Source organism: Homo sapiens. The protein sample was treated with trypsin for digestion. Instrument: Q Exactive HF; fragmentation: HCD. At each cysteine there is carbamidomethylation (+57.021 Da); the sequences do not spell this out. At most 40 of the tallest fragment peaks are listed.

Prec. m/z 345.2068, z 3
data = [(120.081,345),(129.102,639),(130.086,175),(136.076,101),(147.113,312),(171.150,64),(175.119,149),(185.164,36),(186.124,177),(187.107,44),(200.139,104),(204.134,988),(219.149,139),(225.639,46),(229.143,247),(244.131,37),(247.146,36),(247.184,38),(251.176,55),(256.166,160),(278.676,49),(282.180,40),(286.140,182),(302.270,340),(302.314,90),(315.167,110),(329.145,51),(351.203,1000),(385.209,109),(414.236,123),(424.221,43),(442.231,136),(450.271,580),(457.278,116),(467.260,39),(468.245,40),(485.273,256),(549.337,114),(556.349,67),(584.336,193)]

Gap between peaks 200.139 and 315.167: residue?
Measured gap 115.028 versus residue mass 115.027: a match to aspartate (D).

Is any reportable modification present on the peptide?
No.

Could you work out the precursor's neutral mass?
Take the m/z, subtract 1.00728, multiply what remains by 3, and you get 1032.599 Da.

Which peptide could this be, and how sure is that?
AKDGLVVFGK - 99%

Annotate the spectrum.
120.081 is F immonium, 129.102 is y1-H2O, 130.086 is y1-NH3, 147.113 is y1, 186.124 is y2-H2O, 187.107 is y2-NH3, 200.139 is b2, 204.134 is y2, 219.149 is int(VF-CO), 225.639 is y4++, 244.131 is int(KD), 247.146 is int(VF), 286.140 is int(DGL), 315.167 is b3, 351.203 is y3, 385.209 is int(DGLV), 414.236 is int(KDGL), 450.271 is y4, 457.278 is a5, 467.260 is b5-H2O, 468.245 is b5-NH3, 485.273 is b5, 549.337 is y5, 556.349 is a6, 584.336 is b6

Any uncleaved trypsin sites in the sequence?
1, on the C-terminal side of K2.

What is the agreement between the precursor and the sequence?
The m/z should be 345.2062 in theory, so the error is +1.7 ppm.

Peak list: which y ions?
y1, y2, y3, y4 and y5.